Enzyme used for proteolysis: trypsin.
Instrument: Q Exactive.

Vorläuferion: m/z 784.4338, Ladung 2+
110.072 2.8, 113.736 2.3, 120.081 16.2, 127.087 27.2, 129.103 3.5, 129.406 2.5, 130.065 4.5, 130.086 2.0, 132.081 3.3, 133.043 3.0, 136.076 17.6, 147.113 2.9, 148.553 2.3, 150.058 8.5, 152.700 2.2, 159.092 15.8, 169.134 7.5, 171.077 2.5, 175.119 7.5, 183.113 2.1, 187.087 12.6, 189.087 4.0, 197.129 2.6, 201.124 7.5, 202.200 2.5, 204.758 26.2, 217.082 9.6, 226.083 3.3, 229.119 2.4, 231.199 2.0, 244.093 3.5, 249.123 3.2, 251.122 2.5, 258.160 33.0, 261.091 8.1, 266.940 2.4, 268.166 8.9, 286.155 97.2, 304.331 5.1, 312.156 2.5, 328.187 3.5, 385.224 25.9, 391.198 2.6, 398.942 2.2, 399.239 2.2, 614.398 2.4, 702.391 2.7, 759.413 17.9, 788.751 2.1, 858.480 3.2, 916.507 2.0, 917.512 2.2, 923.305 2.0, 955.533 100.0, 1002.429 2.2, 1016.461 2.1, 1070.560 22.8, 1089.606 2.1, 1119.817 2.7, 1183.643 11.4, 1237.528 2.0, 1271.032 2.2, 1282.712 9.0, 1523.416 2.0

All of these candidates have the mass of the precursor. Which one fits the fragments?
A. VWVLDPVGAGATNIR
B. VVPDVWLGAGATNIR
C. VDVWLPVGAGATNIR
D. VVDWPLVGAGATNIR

The answer is A. Ion matches (b and y): 10 for A, 3 for B, 5 for C and 4 for D.

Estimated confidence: high, 99%
Peak identities: 159.09 imm(W), 169.13 int. PV-CO, 175.12 y1, 197.13 int. PV, 201.12 int. LD-CO, 229.12 int. LD, 258.16 a2, 286.16 b2, 312.16 int. DPV, 328.19 int. VLD, 385.22 b3, 399.24 int. WVL, 702.39 y7, 759.41 y8, 858.48 y9, 955.53 y10, 1070.56 y11, 1183.64 y12, 1282.71 y13